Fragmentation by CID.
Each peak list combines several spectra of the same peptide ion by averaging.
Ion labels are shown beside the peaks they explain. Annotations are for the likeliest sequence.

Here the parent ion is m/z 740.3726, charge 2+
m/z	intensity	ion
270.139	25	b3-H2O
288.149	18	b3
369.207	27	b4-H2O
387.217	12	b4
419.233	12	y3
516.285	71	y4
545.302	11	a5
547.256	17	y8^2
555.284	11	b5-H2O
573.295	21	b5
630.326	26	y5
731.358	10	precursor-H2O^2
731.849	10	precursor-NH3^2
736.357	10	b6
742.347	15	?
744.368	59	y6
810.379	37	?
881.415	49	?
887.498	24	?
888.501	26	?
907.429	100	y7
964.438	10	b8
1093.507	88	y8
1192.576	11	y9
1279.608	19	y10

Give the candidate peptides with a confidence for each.
SLSVWYNNPPFR (0.99)

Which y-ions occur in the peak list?
y3, y4, y5, y6, y7, y8, y9 and y10.

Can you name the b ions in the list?
b3, b4, b5, b6 and b8.

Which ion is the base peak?
The m/z 907.429 peak is y7, meaning the last 7 residues (YNNPPFR), charge 1+.